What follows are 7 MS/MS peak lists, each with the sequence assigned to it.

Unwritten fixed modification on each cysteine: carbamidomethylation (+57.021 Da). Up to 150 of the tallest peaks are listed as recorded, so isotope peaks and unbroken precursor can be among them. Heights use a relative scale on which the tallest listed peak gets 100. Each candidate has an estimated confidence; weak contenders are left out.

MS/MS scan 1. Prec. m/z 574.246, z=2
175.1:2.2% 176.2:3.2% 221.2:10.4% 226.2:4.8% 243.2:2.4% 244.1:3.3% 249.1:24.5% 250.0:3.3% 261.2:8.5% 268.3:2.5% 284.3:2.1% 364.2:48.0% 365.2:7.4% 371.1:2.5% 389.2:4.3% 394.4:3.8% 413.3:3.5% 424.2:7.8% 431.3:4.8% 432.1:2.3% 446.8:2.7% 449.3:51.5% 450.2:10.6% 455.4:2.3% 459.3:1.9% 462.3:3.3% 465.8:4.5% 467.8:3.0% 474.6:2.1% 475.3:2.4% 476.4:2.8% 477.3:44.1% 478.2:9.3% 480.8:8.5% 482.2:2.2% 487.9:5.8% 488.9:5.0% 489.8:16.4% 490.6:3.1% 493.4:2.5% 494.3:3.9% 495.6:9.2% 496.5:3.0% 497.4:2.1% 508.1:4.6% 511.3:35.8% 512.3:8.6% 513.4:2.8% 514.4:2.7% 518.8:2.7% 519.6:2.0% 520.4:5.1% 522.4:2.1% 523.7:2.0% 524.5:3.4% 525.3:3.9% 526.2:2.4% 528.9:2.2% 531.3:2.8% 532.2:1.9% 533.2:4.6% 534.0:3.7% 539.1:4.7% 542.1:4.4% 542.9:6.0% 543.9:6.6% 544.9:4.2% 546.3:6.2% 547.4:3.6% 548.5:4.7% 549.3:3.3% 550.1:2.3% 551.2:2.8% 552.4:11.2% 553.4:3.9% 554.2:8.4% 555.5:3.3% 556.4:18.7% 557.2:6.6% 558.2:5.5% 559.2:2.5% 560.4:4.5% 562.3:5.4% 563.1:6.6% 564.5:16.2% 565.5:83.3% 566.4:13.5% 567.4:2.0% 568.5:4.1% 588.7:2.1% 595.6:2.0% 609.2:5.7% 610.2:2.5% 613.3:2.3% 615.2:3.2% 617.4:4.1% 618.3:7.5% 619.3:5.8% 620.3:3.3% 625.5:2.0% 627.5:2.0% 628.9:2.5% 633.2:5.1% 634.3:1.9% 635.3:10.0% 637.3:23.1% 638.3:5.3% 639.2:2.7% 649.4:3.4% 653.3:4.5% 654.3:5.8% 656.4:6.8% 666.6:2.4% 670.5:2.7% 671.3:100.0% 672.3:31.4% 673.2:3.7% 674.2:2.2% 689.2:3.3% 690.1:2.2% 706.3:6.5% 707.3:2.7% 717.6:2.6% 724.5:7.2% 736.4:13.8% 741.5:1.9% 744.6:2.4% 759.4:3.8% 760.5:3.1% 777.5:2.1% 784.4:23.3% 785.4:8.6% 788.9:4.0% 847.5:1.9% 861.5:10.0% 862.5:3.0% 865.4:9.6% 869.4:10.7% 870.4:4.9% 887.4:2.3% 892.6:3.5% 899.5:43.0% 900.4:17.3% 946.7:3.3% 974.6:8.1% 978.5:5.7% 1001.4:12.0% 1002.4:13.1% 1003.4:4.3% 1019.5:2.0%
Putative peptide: [Gln->pyro-Glu]-QHDICSYNK (firm, 99%)
Mods: cyclisation to pyroglutamate on the N-terminus; Calculated mass: 1146.4764 Da; Bonds covered: 7 of 8; Organism: Chlamydomonas reinhardtii; Precursor neutral mass: 1146.477 Da; Order not fixed by the main ion series: Q1-H2
Peak labels: y2 261.2; y3 424.2; y4 511.3; y5 671.3; y6 784.4; y7 899.5; b2 249.1; b3 364.2; b4 477.3; b5 637.3; b7 887.4; b8 1001.4; y5-H2O 653.3; y5-NH3 654.3; y8-NH3 1019.5; b4-H2O 459.3; b6-H2O 706.3; b7-H2O 869.4; a2 221.2; a4 449.3; p-H2O^2 565.5; b3 M+1 365.2; b4 M+1 478.2; y4 M+1 512.3; b5 M+1 638.3; y5 M+1 672.3; y6 M+1 785.4; y7 M+1 900.4

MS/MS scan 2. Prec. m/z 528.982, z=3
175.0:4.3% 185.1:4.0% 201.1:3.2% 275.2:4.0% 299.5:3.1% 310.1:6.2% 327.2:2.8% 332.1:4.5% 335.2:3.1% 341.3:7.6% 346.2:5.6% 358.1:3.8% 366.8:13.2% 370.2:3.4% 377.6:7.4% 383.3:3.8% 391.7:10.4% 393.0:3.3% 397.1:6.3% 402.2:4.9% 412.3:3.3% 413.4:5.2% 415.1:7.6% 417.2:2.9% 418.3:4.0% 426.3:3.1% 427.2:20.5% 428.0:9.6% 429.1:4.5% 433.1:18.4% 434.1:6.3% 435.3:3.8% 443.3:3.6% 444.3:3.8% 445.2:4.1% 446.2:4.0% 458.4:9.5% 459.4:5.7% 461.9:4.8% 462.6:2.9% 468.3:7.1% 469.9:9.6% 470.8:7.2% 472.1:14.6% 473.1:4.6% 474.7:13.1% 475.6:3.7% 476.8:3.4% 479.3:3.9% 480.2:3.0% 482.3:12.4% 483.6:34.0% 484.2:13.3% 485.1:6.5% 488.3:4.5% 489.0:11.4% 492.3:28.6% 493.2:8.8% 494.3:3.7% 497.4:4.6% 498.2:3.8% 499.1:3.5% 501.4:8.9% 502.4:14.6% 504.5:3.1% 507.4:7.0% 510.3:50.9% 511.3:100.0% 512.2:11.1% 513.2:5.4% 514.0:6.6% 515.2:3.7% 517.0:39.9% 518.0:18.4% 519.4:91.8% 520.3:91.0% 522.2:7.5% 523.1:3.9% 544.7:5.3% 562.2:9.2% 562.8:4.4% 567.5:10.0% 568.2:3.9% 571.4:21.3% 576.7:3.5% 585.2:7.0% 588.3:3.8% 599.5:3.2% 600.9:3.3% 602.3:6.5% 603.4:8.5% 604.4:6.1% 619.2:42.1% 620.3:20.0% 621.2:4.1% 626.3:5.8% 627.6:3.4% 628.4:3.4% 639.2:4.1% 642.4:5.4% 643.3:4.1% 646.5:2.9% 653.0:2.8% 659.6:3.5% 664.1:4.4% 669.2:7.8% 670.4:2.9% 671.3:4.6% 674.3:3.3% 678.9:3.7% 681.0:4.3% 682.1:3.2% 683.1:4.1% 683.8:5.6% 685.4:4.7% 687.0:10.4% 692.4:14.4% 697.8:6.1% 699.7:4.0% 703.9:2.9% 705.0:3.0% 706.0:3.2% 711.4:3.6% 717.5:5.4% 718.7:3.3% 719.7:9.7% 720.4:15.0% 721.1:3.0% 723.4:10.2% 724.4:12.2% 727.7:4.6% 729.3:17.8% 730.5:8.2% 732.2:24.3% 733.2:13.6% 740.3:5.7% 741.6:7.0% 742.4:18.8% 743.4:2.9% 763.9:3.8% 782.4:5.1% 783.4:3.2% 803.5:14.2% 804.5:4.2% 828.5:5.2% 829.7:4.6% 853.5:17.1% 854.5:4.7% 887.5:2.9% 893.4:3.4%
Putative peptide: VLKEQALAISVSAQK (firm, 98%)
Mods: none; Calculated mass: 1583.9247 Da; Bonds covered: 6 of 14; Organism: Chlamydomonas reinhardtii; Precursor neutral mass: 1583.924 Da; Order not fixed by the main ion series: V1-L2, K3-L7, S10-V11, A13-K15
Peak labels: y3 346.2; y4 433.1; y6 619.2; y7 732.2; y7^2 366.8; y8 803.5; y13^2 687.0; b7 782.4; b7^2 391.7; b8 853.5; b8^2 427.2; b9^2 483.6; y4 M+1 434.1; y7 M+1 733.2; b7 M+1 783.4; y8 M+1 804.5; b8 M+1 854.5

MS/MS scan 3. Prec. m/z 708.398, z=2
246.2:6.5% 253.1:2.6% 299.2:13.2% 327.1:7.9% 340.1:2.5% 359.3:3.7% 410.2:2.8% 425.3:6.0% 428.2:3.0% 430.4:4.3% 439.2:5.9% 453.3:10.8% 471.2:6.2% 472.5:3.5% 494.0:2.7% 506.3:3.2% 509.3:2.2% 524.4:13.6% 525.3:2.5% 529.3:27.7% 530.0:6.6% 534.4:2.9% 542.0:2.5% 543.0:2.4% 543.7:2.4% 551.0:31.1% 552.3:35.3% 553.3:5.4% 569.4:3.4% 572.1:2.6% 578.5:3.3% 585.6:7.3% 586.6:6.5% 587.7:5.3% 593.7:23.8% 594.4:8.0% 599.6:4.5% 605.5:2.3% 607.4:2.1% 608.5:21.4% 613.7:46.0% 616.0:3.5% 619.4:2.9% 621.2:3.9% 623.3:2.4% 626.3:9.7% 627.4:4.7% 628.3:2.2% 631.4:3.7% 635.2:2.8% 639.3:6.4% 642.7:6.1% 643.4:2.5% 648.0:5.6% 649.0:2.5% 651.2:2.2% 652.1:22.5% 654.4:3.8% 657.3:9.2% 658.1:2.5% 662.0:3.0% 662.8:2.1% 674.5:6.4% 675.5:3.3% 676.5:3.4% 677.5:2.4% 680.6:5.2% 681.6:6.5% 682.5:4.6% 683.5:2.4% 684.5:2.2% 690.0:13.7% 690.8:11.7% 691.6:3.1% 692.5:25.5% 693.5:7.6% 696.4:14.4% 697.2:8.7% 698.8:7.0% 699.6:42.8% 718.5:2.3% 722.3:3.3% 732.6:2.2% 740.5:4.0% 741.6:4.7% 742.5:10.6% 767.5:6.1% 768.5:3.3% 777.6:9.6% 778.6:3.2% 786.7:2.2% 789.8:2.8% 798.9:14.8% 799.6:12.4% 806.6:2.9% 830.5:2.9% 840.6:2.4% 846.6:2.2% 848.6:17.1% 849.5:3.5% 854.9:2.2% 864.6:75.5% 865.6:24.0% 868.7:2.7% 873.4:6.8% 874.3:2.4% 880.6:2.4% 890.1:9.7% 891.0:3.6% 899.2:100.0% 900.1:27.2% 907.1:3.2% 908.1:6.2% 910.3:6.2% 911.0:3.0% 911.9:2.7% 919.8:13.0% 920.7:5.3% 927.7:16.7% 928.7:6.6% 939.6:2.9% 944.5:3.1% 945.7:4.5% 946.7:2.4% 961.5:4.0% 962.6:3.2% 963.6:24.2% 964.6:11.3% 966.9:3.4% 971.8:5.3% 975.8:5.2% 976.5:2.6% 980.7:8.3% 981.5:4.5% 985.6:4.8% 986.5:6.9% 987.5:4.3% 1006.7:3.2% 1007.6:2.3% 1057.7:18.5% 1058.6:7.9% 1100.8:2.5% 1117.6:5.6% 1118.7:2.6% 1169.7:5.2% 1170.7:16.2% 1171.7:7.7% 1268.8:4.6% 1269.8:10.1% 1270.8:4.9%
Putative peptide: ISDHVSAYLAIVK (firm, 99%)
Mods: none; Calculated mass: 1414.7820 Da; Bonds covered: 11 of 12; Organism: Chlamydomonas reinhardtii; Precursor neutral mass: 1414.781 Da; Order not fixed by the main ion series: A7-Y8
Peak labels: y2 246.2; y3 359.3; y4 430.4; y7 777.6; y8 864.6; y9 963.6; y10 1100.8; y10^2 551.0; y11^2 608.5; y12^2 652.1; b4 453.3; b5 552.3; b6 639.3; b8 873.4; b9 986.5; b10 1057.7; b11 1170.7; b12 1269.8; y8-H2O 846.6; b3-NH3 299.2; a4 425.3; a5 524.4; p-H2O^2 699.6; b5 M+1 553.3; y7 M+1 778.6; y8 M+1 865.6; b8 M+1 874.3; y9 M+1 964.6; b9 M+1 987.5; b10 M+1 1058.6; b11 M+1 1171.7; b12 M+1 1270.8

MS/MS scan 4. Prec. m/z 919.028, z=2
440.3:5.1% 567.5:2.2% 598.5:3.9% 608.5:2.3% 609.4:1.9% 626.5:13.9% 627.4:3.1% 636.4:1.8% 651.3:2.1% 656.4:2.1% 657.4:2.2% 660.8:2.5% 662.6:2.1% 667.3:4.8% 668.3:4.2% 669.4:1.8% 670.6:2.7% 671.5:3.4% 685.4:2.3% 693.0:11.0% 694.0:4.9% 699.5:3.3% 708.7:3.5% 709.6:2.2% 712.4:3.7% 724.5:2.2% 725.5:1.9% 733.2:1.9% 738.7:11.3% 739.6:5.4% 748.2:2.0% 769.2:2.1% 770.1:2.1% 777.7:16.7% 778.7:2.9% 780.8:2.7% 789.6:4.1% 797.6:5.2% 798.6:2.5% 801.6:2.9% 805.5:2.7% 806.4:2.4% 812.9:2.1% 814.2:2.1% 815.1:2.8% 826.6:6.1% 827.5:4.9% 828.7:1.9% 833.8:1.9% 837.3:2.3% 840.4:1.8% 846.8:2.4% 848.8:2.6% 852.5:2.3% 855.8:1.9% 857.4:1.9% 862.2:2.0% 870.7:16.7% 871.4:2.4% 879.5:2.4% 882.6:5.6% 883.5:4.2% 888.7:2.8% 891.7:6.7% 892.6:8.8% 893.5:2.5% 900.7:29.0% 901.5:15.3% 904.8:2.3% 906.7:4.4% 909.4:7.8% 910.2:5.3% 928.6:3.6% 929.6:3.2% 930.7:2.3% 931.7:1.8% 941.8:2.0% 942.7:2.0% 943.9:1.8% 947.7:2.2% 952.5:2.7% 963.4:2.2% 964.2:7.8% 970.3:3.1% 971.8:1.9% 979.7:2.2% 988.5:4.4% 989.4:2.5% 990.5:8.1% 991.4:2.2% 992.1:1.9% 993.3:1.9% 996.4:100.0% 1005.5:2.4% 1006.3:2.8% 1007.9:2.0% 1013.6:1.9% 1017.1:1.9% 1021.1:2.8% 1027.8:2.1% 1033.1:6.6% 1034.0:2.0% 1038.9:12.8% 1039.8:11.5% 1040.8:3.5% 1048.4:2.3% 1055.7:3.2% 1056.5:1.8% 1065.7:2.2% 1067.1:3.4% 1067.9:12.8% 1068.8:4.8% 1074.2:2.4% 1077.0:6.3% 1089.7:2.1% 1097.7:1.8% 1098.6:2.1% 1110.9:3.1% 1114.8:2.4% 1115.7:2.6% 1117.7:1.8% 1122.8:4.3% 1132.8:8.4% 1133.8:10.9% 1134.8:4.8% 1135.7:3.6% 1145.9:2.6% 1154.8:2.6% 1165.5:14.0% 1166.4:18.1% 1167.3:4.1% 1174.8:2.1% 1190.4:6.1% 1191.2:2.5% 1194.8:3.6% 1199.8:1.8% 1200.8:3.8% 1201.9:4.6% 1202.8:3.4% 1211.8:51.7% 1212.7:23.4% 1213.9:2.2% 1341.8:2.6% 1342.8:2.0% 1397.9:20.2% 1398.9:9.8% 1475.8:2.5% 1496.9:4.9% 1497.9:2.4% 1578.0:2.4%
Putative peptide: KVLVWPWNNQAQLLK (firm, 99%)
Mods: none; Calculated mass: 1836.0410 Da; Bonds covered: 6 of 14; Organism: Chlamydomonas reinhardtii; Precursor neutral mass: 1836.041 Da; Order not fixed by the main ion series: K1-L3, N8-L13, L14-K15
Peak labels: y8 928.6; y9 1114.8; y10 1211.8; y11 1397.9; y12 1496.9; b4 440.3; b5 626.5; b13 1578.0; b5-H2O 608.5; b7-H2O 891.7; b7-NH3 892.6; a5 598.5; b5 M+1 627.4; b7-NH3 M+1 893.5; y10 M+1 1212.7; y11 M+1 1398.9; y12 M+1 1497.9

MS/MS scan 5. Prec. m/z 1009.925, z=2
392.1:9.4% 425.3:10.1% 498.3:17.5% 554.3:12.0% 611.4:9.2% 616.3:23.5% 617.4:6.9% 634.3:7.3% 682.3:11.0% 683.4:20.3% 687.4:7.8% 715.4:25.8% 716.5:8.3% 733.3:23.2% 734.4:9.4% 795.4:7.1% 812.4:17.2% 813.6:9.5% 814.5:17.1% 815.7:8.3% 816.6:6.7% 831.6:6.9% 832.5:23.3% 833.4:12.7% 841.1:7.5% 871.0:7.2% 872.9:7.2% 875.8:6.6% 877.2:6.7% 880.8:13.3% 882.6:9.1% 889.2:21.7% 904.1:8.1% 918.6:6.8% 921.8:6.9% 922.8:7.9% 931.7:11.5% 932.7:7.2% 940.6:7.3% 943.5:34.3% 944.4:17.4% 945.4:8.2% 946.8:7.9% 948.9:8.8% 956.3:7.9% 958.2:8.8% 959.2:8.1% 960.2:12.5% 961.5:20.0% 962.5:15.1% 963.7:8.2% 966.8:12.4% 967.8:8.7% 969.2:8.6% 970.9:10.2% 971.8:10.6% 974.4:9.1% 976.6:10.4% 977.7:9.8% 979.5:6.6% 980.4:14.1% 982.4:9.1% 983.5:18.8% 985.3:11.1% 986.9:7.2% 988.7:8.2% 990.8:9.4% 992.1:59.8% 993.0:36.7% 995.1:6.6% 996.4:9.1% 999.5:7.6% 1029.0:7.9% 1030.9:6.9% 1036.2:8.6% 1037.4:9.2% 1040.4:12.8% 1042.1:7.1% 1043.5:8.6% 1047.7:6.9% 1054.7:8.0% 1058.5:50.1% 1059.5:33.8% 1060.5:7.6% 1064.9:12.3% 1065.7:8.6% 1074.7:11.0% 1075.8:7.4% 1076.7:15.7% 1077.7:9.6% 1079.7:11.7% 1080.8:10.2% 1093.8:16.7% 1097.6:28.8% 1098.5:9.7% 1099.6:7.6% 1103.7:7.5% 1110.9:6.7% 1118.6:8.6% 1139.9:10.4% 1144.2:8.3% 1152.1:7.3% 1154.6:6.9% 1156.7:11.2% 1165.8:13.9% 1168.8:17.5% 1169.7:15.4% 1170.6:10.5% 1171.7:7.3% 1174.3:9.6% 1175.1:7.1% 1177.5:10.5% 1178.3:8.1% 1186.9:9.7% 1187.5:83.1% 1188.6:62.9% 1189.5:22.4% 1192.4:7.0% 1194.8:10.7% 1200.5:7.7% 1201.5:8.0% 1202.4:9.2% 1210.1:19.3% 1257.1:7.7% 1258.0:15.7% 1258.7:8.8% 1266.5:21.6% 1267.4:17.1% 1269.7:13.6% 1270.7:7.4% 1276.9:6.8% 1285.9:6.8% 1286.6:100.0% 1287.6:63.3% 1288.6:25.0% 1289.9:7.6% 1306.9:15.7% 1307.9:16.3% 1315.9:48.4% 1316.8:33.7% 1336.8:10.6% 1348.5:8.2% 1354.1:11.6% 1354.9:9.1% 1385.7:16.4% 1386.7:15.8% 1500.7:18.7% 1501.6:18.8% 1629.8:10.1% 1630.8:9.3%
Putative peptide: ELFEDVVEDMEEEYDK (firm, 99%)
Mods: none; Calculated mass: 2017.8350 Da; Bonds covered: 11 of 15; Organism: Chlamydomonas reinhardtii; Precursor neutral mass: 2017.835 Da; Order not fixed by the main ion series: E1-F3, Y14-K16
Peak labels: y3 425.3; y4 554.3; y5 683.4; y6 812.4; y7 943.5; y8 1058.5; y9 1187.5; y10 1286.6; y11 1385.7; y12 1500.7; y13 1629.8; b5 634.3; b6 733.3; b7 832.5; b8 961.5; y6-NH3 795.4; y8-H2O 1040.4; b5-H2O 616.3; b6-H2O 715.4; b7-H2O 814.5; b6-H2O M+1 716.5; b6 M+1 734.4; y6 M+1 813.6; b7-H2O M+1 815.7; b7 M+1 833.4; y7 M+1 944.4; b8 M+1 962.5; y8 M+1 1059.5; y9 M+1 1188.6; y10 M+1 1287.6; y11 M+1 1386.7; y12 M+1 1501.6; y13 M+1 1630.8

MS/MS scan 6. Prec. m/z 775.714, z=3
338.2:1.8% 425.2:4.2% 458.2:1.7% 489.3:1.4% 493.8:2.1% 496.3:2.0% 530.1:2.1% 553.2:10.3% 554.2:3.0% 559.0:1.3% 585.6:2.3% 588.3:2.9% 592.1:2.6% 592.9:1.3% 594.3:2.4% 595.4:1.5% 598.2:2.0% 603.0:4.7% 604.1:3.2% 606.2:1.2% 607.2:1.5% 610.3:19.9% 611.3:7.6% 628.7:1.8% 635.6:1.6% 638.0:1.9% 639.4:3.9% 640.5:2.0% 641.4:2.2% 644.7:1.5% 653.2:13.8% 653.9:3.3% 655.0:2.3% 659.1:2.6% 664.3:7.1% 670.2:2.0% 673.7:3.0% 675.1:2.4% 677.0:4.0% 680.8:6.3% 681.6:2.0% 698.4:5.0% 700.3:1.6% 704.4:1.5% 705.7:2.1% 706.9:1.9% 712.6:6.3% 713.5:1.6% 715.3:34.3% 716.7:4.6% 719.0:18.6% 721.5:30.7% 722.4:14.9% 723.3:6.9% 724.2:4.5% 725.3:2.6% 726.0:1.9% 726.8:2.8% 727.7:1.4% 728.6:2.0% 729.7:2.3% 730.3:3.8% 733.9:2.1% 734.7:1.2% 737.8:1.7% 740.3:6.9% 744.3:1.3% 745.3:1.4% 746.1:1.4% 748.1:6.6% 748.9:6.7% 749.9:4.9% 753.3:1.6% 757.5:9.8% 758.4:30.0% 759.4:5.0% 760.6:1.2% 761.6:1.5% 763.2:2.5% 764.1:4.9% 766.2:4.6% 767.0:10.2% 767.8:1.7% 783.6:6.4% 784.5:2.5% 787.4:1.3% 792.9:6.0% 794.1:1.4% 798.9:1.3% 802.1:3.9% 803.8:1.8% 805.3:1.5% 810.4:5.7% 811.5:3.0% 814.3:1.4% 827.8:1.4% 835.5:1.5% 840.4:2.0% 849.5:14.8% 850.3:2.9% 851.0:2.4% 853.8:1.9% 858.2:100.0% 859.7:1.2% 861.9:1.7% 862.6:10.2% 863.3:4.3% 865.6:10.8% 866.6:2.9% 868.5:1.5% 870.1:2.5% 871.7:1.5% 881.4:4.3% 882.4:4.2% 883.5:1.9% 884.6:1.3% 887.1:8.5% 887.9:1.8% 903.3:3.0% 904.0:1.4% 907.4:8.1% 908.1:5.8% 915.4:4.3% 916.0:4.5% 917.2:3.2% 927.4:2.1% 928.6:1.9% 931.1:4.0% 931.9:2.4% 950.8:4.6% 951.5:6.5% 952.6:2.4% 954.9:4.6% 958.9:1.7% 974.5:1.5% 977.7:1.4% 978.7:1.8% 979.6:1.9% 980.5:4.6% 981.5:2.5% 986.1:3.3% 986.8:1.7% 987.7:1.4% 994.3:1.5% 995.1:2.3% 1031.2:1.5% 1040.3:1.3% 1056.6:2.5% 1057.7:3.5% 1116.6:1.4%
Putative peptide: M[Oxidation]VGGGAVAAGGAASGGSAVASLGGASYR (good, 90%)
Mods: oxidation on M1; Calculated mass: 2324.1179 Da; Bonds covered: 8 of 27; Organism: Chlamydomonas reinhardtii; Precursor neutral mass: 2324.120 Da; Order not fixed by the main ion series: M1-V7, G10-A18, S21-L22, G24-A25, S26-R28
Peak labels: y3 425.2; y5 553.2; y6 610.3; y8 810.4; y9 881.4; y10 980.5; b7 588.3; b9 730.3; b20^2 758.4; b22^2 858.2; b23^2 887.1; b22-H2O^2 849.5; y5 M+1 554.2; y6 M+1 611.3; y8 M+1 811.5; y10 M+1 981.5

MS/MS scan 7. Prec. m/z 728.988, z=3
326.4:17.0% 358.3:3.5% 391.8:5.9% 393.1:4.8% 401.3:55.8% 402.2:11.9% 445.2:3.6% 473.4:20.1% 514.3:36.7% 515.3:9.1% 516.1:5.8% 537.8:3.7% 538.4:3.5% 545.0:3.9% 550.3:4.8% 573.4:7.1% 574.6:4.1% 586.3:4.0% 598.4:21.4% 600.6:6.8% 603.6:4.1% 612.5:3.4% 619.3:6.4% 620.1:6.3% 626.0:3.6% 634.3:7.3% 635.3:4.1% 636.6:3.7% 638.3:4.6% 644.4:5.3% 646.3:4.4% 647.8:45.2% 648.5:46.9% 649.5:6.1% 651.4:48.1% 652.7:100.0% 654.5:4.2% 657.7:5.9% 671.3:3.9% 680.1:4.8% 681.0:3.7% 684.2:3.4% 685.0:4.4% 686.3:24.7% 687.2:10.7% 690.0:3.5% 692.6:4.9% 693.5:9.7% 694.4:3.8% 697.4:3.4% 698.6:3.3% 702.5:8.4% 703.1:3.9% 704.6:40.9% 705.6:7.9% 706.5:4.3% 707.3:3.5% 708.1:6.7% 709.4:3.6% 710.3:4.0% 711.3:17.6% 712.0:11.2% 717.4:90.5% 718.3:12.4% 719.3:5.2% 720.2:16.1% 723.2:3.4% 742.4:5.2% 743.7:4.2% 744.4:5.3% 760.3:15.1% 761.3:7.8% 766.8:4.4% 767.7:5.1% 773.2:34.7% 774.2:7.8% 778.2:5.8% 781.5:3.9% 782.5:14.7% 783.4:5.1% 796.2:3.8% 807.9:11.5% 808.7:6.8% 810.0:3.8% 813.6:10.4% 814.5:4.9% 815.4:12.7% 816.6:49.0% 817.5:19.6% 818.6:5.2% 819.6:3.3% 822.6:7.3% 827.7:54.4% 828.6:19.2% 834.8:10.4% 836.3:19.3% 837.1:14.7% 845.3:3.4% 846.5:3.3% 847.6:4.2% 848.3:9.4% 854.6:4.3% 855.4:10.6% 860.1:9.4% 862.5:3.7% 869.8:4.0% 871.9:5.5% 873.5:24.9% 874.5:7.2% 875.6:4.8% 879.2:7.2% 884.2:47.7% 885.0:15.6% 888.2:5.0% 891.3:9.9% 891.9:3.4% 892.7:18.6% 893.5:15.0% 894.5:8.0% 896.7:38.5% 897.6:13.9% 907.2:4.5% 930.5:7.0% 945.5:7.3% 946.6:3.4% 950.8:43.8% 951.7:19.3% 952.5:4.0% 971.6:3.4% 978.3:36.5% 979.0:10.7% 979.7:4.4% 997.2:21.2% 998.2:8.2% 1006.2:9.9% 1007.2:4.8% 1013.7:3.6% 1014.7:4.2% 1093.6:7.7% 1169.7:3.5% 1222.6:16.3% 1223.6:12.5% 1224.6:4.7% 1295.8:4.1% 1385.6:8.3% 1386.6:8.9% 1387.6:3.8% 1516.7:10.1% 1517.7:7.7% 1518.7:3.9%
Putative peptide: ETYCSHIGYEYMHIPER (firm, 99%)
Mods: only the fixed ones; Calculated mass: 2183.9405 Da; Bonds covered: 13 of 16; Organism: Chlamydomonas reinhardtii; Precursor neutral mass: 2183.942 Da; Order not fixed by the main ion series: G8-E10, P15-E16
Peak labels: y3 401.3; y4 514.3; y5 651.4; y5^2 326.4; y6 782.5; y7 945.5; y7^2 473.4; y10^2 647.8; y11^2 704.6; y12^2 773.2; y13^2 816.6; y14^2 896.7; y14^3 598.4; y15^2 978.3; y15^3 652.7; y16^3 686.3; b6 778.2; b7 891.3; b11^2 702.5; b13^2 836.3; b14^2 892.7; b16^2 1006.2; b6-H2O 760.3; b7-H2O 873.5; b10-H2O 1222.6; b11-H2O 1385.6; b11-H2O^2 693.5; b12-H2O 1516.7; b13-H2O^2 827.7; b14-H2O^2 884.2; b16-H2O^2 997.2; y3 M+1 402.2; y4 M+1 515.3; b6-H2O M+1 761.3; y6 M+1 783.4; b7-H2O M+1 874.5; y7 M+1 946.6; b10-H2O M+1 1223.6; b11-H2O M+1 1386.6; b12-H2O M+1 1517.7

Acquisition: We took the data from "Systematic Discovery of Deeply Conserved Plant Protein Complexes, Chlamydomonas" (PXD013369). The biological source of the sample is Chlamydomonas reinhardtii. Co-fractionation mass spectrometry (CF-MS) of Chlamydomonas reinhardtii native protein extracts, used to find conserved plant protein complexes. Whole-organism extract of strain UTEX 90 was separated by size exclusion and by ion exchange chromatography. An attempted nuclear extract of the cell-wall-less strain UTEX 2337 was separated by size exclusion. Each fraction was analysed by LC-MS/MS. The protease used was trypsin. Expect fragment mass errors of up to 0.5 m/z.